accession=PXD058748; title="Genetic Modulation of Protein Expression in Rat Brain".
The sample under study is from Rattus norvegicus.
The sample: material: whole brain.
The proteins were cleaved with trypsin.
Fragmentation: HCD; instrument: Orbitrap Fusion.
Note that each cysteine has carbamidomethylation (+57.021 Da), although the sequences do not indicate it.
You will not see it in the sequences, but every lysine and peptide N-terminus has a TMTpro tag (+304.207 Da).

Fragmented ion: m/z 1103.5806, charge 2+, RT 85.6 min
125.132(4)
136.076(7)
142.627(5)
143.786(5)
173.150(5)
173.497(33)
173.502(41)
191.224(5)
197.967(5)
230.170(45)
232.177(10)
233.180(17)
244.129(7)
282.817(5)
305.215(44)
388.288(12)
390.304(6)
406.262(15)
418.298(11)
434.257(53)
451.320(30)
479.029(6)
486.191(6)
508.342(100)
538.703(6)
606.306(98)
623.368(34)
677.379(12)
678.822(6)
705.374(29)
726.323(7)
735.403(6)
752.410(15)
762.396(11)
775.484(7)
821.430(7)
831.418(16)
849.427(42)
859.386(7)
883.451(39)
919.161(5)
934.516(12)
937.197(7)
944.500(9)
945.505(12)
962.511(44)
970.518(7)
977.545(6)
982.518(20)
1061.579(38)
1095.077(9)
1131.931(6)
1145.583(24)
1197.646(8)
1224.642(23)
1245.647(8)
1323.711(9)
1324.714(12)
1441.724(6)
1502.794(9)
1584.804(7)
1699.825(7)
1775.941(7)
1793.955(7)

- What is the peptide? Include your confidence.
  1) EGDVGSLVYVMEDGK [confident]

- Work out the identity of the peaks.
  immonium Y (136.076), VGS internal (244.129), intact tag (305.215), a1 (406.262), b1 (434.257), y1 (451.320), y2 (508.342), b3 (606.306), y3 (623.368), a4 (677.379), b4 (705.374), y4 (752.410), b5 (762.396), a6 (821.430), b6-H2O (831.418), b6 (849.427), y5 (883.451), a7 (934.516), b7-H2O (944.500), b7 (962.511), y6 (982.518), b8 (1061.579), precursor-NH3^2+ (1095.077), y7 (1145.583), b9 (1224.642), b10 (1323.711), b10 isotope (1324.714)

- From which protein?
  cGMP-dependent protein kinase (Prkg1, A0A8I6A9E8), residues 148 to 162 (other genes whose proteins hold it: 2).

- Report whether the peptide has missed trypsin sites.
  There are none.

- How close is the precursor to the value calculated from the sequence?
  Theory gives m/z 1103.5815; the error is then -0.8 ppm.

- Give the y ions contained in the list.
  y1, y2, y3, y4, y5, y6 and y7.